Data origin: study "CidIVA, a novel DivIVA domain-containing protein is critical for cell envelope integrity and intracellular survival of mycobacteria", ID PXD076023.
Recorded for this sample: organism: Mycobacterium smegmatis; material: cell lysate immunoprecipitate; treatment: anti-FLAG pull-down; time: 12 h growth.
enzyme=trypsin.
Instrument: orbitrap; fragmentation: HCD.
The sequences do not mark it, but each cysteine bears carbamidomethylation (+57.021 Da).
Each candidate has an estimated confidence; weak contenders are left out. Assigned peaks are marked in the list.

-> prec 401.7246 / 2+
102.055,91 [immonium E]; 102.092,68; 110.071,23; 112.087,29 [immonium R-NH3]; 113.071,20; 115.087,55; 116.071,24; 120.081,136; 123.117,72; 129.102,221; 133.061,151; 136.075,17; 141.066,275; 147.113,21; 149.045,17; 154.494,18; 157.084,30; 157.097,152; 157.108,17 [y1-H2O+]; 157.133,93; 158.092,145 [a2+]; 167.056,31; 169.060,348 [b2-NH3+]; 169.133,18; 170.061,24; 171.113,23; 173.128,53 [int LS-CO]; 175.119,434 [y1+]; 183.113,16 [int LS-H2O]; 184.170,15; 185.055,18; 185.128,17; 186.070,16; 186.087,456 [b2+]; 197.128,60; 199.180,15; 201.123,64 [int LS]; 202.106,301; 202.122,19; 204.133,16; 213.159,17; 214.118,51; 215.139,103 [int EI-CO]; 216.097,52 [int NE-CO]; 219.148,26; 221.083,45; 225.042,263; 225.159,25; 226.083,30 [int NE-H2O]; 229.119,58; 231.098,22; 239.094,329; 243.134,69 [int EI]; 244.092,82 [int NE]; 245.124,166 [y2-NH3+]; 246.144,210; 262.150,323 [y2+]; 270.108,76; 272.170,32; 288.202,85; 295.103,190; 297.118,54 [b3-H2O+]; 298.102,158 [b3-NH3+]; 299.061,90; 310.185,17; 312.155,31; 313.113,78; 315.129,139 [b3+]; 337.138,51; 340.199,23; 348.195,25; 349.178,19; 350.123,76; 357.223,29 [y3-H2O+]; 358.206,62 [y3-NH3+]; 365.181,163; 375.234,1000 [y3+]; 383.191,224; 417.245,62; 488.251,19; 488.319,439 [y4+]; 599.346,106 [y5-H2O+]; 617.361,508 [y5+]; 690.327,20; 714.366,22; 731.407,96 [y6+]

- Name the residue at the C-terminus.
  Arginine [R].

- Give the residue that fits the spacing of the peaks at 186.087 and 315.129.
  The residue matching the gap of 129.042 is glutamate (E), residue mass 129.043.

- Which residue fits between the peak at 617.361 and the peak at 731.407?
  gap=114.046; residue=asparagine (N); residue mass=114.043

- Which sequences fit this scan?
  ANEILSR (confidence 0.98)